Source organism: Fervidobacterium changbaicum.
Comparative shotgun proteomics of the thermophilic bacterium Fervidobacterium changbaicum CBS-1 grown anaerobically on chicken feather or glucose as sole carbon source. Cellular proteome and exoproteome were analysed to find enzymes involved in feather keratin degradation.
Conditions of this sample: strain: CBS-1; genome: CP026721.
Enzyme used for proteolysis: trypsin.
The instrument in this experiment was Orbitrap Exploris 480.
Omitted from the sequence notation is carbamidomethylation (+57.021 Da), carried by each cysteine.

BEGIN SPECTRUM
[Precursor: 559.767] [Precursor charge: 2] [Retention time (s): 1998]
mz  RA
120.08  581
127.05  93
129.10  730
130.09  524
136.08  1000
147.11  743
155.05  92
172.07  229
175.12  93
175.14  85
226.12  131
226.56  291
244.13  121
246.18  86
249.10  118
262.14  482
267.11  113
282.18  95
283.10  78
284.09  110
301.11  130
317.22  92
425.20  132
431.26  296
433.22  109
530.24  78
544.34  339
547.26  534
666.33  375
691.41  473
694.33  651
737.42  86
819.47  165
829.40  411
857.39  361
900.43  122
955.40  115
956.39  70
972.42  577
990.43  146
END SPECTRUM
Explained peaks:
136.08,imm(Y)
147.11,y1
129.10,y1-H2O
694.33,b5
120.08,imm(F)
972.42,b7
547.26,b4
130.09,y1-NH3
262.14,y2
829.40,a6
666.33,a5
857.39,b6
425.20,y3
244.13,y2-H2O
955.40,b7-NH3
433.22,b3
530.24,b4-NH3
ID: RFENFYDK
Certainty: 99%
Formula: C52H71N13O15
Calculated monoisotopic mass: 1117.5193 Da
Cleavages seen: 5 of 7
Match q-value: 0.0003
Protein match: Diguanylate cyclase (CBS1_03215, A0ABX5QQU9)
Residues: 42-49
Protein's organism: Fervidobacterium changbaicum
Stretches of unproven order: R1-E3